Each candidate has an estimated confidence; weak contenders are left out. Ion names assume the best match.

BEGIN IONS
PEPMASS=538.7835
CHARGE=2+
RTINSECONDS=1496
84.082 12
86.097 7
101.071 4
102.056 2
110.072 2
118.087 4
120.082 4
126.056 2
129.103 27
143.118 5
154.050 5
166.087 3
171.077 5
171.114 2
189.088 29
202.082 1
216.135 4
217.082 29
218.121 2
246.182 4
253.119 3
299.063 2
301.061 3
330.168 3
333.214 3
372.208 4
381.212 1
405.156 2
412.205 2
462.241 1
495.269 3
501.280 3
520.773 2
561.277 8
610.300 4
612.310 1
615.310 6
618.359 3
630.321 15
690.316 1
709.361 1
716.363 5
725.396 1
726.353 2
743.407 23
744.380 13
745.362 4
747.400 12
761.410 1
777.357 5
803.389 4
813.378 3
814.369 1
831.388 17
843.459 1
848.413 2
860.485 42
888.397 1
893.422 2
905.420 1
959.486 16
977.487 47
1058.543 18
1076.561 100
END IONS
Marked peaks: y1+ at 118.087, y2+ at 246.182, y3+ at 333.214, y5+ at 618.359, y6+ at 747.400, y7+ at 860.485, y8++ at 495.269, b2+ at 217.082, b3+ at 330.168, b5+ at 615.310, b7+ at 831.388, b8+ at 959.486, y7-NH3+ at 843.459, b7-H2O+ at 813.378, a2+ at 189.088, a7+ at 803.389, parent+ at 1076.561, RESK internal at 501.280, imm K-NH3 at 84.082, imm L/I at 86.097, imm E at 102.056
Ranking:
1. SELERESKV: 0.99
Chemical formula: C44H77N13O18; Bond coverage: 8 of 8; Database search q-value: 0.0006; Protein match: Sorting nexin-3 (SNX3, O60493); Protein positions: 79-87; Protein's organism: Homo sapiens

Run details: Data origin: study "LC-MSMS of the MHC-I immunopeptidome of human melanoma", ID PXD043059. The sample was obtained from Homo sapiens. Enzyme field: none; sample not digested. Data were collected on orbitrap.